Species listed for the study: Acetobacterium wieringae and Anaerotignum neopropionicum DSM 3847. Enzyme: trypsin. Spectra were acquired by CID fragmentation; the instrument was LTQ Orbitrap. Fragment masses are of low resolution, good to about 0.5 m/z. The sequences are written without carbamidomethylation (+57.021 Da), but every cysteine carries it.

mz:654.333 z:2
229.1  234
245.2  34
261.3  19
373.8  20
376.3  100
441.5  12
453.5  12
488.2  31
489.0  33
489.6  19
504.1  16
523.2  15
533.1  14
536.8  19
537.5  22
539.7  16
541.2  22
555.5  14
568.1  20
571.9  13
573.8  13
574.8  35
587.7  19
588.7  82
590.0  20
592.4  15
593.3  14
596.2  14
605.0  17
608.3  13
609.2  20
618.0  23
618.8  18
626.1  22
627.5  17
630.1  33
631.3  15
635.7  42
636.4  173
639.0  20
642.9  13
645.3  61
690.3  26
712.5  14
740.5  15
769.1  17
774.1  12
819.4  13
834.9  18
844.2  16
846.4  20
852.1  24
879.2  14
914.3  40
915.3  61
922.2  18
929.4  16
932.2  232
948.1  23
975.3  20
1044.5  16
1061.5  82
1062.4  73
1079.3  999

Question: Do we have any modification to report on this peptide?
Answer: Yes. Reportable: oxidation on M1.

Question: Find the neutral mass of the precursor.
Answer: 1306.651 Da = 2 × (m/z − 1.00728).

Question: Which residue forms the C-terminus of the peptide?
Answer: L/I, leucine or isoleucine.

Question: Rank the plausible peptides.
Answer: M(ox)IVNDTEIFPL
Confidence: 99%
Other contenders: nothing close

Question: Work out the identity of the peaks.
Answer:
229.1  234 [y2]
245.2  34 [unassigned]
261.3  19 [unassigned]
373.8  20 [unassigned]
376.3  100 [y3]
441.5  12 [unassigned]
453.5  12 [unassigned]
488.2  31 [unassigned]
489.0  33 [y4]
489.6  19 [unassigned]
504.1  16 [unassigned]
523.2  15 [unassigned]
533.1  14 [unassigned]
536.8  19 [unassigned]
537.5  22 [unassigned]
539.7  16 [unassigned]
541.2  22 [unassigned]
555.5  14 [unassigned]
568.1  20 [unassigned]
571.9  13 [unassigned]
573.8  13 [unassigned]
574.8  35 [unassigned]
587.7  19 [unassigned]
588.7  82 [unassigned]
590.0  20 [unassigned]
592.4  15 [unassigned]
593.3  14 [unassigned]
596.2  14 [unassigned]
605.0  17 [unassigned]
608.3  13 [unassigned]
609.2  20 [unassigned]
618.0  23 [y5]
618.8  18 [unassigned]
626.1  22 [unassigned]
627.5  17 [unassigned]
630.1  33 [unassigned]
631.3  15 [unassigned]
635.7  42 [unassigned]
636.4  173 [unassigned]
639.0  20 [unassigned]
642.9  13 [unassigned]
645.3  61 [parent-H2O²⁺]
690.3  26 [b6]
712.5  14 [unassigned]
740.5  15 [unassigned]
769.1  17 [unassigned]
774.1  12 [unassigned]
819.4  13 [unassigned]
834.9  18 [unassigned]
844.2  16 [unassigned]
846.4  20 [unassigned]
852.1  24 [unassigned]
879.2  14 [unassigned]
914.3  40 [b8-H2O]
915.3  61 [b8-NH3]
922.2  18 [unassigned]
929.4  16 [unassigned]
932.2  232 [b8]
948.1  23 [y8]
975.3  20 [unassigned]
1044.5  16 [unassigned]
1061.5  82 [b9-H2O]
1062.4  73 [unassigned]
1079.3  999 [b9]

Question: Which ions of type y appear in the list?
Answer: y2, y3, y4, y5 and y8.

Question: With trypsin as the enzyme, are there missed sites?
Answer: None were missed.